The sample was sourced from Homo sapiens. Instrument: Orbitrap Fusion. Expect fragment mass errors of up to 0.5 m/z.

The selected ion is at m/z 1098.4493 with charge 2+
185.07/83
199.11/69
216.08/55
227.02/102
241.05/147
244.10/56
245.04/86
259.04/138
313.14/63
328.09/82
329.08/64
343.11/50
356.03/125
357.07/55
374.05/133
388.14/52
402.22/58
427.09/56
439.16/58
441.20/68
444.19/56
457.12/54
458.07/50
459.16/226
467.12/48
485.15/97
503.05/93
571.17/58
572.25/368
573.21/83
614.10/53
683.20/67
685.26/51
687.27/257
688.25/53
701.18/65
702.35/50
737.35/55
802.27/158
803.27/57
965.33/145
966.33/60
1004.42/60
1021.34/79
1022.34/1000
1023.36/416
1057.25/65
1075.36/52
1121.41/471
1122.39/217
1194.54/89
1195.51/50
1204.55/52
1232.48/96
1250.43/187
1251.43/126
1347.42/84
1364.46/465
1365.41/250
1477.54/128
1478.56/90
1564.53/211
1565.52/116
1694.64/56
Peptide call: EDEEESLNEVGYDDIGGC[Carbamidomethyl]R[Label:13C(6)15N(4)] - 0.99
Mods: carbamidomethylation on C18 and a heavy SILAC label on R19; Chemical formula: C81[13C]6H132N20[15N]4O40S; Precursor mass error: +0.2 ppm; Bond coverage: 16 of 18; Protein match: Transitional endoplasmic reticulum ATPase (VCP, P55072); Residues: 192-210; Organism: Homo sapiens; Order taken from the database: E1-D2, G17-C18
Peak annotations: 185.07 is y1 | 402.22 is y3 | 459.16 is y4 | 572.25 is y5 | 687.27 is y6 | 802.27 is y7 | 965.33 is y8 | 1022.34 is y9 | 1121.41 is y10 | 1250.43 is y11 | 1364.46 is y12 | 683.20 is y12 2+ | 1477.54 is y13 | 1564.53 is y14 | 245.04 is b2 | 374.05 is b3 | 503.05 is b4 | 1075.36 is b9 | 328.09 is y2-NH3 | 441.20 is y4-H2O | 1004.42 is y9-H2O | 1232.48 is y11-H2O | 1347.42 is y12-NH3 | 227.02 is b2-H2O | 356.03 is b3-H2O | 485.15 is b4-H2O | 614.10 is b5-H2O | 701.18 is b6-H2O | 1057.25 is b9-H2O | 573.21 is y5 13C | 688.25 is y6 13C | 803.27 is y7 13C | 966.33 is y8 13C | 1023.36 is y9 13C | 1122.39 is y10 13C | 1251.43 is y11 13C | 1365.41 is y12 13C | 1478.56 is y13 13C | 1565.52 is y14 13C